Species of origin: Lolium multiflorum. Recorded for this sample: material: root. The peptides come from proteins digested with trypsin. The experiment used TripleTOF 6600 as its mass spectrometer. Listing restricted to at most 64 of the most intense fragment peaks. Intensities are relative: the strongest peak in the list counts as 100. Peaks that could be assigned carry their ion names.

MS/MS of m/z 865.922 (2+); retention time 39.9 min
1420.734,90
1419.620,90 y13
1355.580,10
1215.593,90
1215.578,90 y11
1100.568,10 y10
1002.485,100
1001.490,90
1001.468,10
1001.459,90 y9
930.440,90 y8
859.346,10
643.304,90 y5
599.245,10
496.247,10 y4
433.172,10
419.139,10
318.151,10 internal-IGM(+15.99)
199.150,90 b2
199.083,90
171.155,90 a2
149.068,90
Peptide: VVIGM(+15.99)DVAASEFYGEK [0.99]
PTMs: oxidation on M5 | Calculated mass: 1729.8233 Da | Intensity explained: 52% | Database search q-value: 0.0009 | Protein: phosphopyruvate hydratase (QYE76_069535, A0AAD8SGE6) | Organism: Lolium multiflorum | Neutral mass: 1729.829 Da | Residues whose order the peaks leave open: G4-M5, A9-E11, Y13-K16